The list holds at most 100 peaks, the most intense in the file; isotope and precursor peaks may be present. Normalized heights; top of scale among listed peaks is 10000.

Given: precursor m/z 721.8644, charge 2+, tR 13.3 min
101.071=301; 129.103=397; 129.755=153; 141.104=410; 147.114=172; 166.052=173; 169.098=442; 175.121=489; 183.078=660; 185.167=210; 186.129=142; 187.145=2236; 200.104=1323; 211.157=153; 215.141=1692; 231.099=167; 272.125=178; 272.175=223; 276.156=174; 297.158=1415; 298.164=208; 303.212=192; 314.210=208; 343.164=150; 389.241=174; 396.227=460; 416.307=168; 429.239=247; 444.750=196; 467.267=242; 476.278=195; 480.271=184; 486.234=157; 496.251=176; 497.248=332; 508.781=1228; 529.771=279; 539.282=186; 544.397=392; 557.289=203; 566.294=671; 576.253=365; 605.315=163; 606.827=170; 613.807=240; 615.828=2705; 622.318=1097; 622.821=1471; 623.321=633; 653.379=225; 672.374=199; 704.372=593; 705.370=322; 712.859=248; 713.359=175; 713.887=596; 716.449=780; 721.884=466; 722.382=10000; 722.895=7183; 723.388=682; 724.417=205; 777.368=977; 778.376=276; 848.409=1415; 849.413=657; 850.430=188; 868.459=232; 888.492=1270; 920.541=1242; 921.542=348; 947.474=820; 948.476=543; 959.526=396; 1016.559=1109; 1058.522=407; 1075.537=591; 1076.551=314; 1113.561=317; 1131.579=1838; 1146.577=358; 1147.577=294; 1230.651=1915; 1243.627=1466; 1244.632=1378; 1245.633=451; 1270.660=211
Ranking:
  AQPAQVAGDESLEK: 99%
PTMs: none | Formula: C60H99N17O24 | Precursor error: +6.5 ppm | Backbone bonds with an ion: 11 of 13 | From protein: Colicin transporter (C3Y92_00180, A0A4V0YQB7) | Measured neutral mass: 1441.714 Da | Stretches of unproven order: A1-Q2, G8-D9
Fragment ions: 101.071 -> imm Q; 129.103 -> y1-H2O; 147.114 -> y1; 183.078 -> b2-NH3; 200.104 -> b2; 276.156 -> y2; 297.158 -> b3; 298.164 -> b3 isotope; 343.164 -> VAGD internal; 389.241 -> y3; 396.227 -> PAQV internal; 467.267 -> PAQVA internal; 476.278 -> y4; 496.251 -> b5; 605.315 -> y5; 613.807 -> y12-NH3 2+; 622.318 -> y12 2+; 622.821 -> y12 2+ isotope; 623.321 -> y12 2+ 2nd isotope; 712.859 -> p-H2O 2+; 713.359 -> p-H2O 2+ isotope; 777.368 -> y7; 778.376 -> y7 isotope; 848.409 -> y8; 849.413 -> y8 isotope; 947.474 -> y9; 948.476 -> y9 isotope; 1058.522 -> y10-NH3; 1075.537 -> y10; 1146.577 -> y11; 1147.577 -> y11 isotope; 1243.627 -> y12; 1244.632 -> y12 isotope; 1245.633 -> y12 2nd isotope

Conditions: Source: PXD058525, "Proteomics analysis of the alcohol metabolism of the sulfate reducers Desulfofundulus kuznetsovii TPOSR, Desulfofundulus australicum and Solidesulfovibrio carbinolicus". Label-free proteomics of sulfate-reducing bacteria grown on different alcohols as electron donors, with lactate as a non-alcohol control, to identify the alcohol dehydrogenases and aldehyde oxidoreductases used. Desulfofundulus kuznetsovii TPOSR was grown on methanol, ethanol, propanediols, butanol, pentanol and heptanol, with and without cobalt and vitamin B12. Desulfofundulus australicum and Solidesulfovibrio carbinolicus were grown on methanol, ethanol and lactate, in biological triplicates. Conditions of this sample: material: cells; genotype: wild type; treatment: electron donor: ethanol; dose: 20 mM; medium: sulfate basal medium with cobalt and vitamin B12; time: mid-exponential phase. The protease here was trypsin. Fragmentation: HCD; instrument: Orbitrap Exploris 480.